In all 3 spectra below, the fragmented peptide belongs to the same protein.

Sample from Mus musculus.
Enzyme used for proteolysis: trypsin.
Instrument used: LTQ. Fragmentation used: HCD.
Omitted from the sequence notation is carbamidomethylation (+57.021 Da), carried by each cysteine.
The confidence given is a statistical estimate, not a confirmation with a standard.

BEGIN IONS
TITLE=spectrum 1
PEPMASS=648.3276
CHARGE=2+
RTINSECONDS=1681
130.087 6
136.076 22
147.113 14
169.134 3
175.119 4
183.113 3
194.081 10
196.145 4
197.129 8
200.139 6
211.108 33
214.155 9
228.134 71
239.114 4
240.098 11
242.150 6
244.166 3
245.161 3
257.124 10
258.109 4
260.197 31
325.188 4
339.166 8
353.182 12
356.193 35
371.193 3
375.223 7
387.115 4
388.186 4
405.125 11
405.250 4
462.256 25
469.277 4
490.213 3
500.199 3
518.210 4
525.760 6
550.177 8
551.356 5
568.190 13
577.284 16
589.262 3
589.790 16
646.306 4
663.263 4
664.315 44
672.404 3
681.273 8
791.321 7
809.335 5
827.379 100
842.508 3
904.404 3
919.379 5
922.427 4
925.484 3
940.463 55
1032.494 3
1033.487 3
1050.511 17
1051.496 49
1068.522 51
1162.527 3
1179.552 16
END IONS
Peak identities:
827.38 → y7
228.13 → b2
940.46 → y8
1068.52 → y9
1051.50 → y9-17
664.32 → y6
356.19 → b3
211.11 → b2-17
260.20 → y2
462.26 → y4
136.08 → imm(Y)
1050.51 → y9-18
589.79 → y10-18^2
577.28 → y5
1179.55 → y10-17
147.11 → y1
405.13 → int(SDSD)
257.12 → int(QQ)
214.16 → int(QI-28)
339.17 → b3-17
375.22 → y3
130.09 → y1-17
525.76 → y9-18^2
242.15 → int(QI)
200.14 → a2
469.28 → b4
646.31 → y6-18
904.40 → b8-17
Top hit: VQQIYSDSDLK (prob. 99%)

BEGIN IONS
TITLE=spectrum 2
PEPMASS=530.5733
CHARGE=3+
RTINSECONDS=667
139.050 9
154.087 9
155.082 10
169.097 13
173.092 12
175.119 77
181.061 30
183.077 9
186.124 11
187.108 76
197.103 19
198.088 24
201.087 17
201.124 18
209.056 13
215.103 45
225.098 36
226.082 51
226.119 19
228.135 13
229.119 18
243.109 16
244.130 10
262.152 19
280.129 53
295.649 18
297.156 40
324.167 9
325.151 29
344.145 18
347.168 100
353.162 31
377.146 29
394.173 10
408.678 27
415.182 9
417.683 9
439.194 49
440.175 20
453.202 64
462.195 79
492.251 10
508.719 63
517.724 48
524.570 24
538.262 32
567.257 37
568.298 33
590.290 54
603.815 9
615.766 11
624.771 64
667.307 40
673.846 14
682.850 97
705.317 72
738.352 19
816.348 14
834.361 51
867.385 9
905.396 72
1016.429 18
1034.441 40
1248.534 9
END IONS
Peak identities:
347.17 → y3
462.20 → y4
175.12 → y1
187.11 → int(VD-28)
705.32 → y6
905.40 → y8
453.20 → y8^2
624.77 → y11^2
508.72 → y9-18^2
590.29 → y5
834.36 → y7
226.08 → b2-17
439.19 → b4-18
517.72 → y9^2
215.10 → int(VD)
667.31 → b6-18
1034.44 → y9
567.26 → y10^2
225.10 → b2-18
538.26 → b5-18
353.16 → y6^2
325.15 → b3-17
408.68 → y7-18^2
524.57 → p-18^3
440.18 → b4-17
1016.43 → y9-18
295.65 → y5^2
201.12 → int(VE-28)
229.12 → int(VE)
344.15 → int(DVE)
201.09 → int(EA)
243.11 → b2
816.35 → y7-18
173.09 → int(EA-28)
615.77 → y11-18^2
244.13 → int(DK)
867.39 → b8-18
183.08 → int(EA-18)
417.68 → y7^2
1248.53 → y11
415.18 → int(DVEA)
324.17 → b3-18
Top hit: QNVDVEAEDKDGDR (prob. 99%)

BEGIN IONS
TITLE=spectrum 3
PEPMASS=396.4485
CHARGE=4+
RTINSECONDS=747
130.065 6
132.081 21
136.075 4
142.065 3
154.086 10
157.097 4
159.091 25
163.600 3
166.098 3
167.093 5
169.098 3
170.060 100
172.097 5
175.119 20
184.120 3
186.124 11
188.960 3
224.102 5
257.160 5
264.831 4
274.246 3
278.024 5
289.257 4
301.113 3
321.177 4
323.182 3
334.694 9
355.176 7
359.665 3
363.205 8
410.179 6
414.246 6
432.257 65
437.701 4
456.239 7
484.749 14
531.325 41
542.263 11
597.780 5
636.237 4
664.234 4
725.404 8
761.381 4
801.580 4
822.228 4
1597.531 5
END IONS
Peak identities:
432.26 → y4
531.33 → y5
159.09 → imm(W)
175.12 → y1
484.75 → y10^2
542.26 → y11^2
186.12 → int(GK)
334.69 → y6^2
363.21 → y7^2
725.40 → y7
355.18 → b3-17
456.24 → y9^2
414.25 → y4-18
597.78 → y12-17^2
257.16 → y2-17
157.10 → int(VG)
301.11 → int(QDG)
Top hit: WGKQDGGEGHVGTVR (prob. 99%)

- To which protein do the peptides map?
  E3 ubiquitin-protein ligase MIB1 (Mib1, Q80SY4).

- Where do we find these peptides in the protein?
  WGKQDGGEGHVGTVR (26-40), VQQIYSDSDLK (372-382), QNVDVEAEDKDGDR (486-499).

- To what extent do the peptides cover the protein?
  40 of 1006 residues covered (4%).